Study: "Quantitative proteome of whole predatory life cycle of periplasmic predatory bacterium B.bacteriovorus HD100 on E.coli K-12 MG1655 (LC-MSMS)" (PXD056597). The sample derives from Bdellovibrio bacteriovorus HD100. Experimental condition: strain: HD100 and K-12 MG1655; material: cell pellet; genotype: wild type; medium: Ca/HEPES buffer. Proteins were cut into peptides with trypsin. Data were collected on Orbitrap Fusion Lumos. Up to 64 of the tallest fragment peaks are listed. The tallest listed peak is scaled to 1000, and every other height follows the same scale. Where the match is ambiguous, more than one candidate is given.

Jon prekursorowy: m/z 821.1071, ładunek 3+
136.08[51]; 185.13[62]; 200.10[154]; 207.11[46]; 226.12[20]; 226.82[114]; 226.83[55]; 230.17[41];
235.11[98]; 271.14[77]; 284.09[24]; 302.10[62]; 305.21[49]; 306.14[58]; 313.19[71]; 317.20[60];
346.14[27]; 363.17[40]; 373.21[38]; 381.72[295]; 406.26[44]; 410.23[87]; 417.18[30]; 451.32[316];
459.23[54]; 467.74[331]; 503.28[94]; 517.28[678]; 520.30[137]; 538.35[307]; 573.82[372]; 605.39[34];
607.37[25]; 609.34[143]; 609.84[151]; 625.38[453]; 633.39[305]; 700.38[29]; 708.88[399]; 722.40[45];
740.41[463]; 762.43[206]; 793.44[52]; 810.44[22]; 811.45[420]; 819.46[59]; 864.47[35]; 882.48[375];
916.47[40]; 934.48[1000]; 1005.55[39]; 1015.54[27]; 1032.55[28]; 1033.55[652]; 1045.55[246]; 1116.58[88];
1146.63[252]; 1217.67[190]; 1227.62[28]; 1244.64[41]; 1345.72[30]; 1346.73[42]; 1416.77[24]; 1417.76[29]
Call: (tmtpro)-TNLEGDVLAQAYAADSSK(tmtpro) (very high)
PTMs: a TMTpro tag on the N-terminus and a TMTpro tag on K18
Calculated mass: 2460.2993 Da
Precursor mass error: +0.1 ppm
Matched intensity: 70%
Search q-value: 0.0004
Protein's organism: Bdellovibrio bacteriovorus
Observed mass: 2460.299 Da
Order not fixed by the main ion series: none
Peak annotations:
- 136.08: immonium Y
- 185.13: int(LA)
- 200.10: int(AQ)
- 207.11: int(AY-CO)
- 235.11: int(AY)
- 271.14: int(AQA)
- 284.09: int(EGD-H2O)
- 302.10: int(EGD)
- 305.21: whole tag
- 306.14: int(AYA)
- 313.19: int(LAQ)
- 363.17: int(QAY)
- 406.26: b1
- 451.32: y1
- 503.28: b2-NH3
- 520.30: b2
- 538.35: y2
- 605.39: a3
- 607.37: y3-H2O
- 625.38: y3
- 633.39: b3
- 722.40: y4-H2O
- 740.41: y4
- 762.43: b4
- 793.44: y5-H2O
- 811.45: y5
- 819.46: b5
- 864.47: y6-H2O
- 882.48: y6
- 916.47: b6-H2O
- 934.48: b6
- 1005.55: a7
- 1015.54: b7-H2O
- 1033.55: b7
- 1045.55: y7
- 1116.58: y8
- 1146.63: b8
- 1217.67: b9
- 1227.62: y9-NH3
- 1244.64: y9
- 1345.72: b10
- 1346.73: b10 M+1
- 1416.77: b11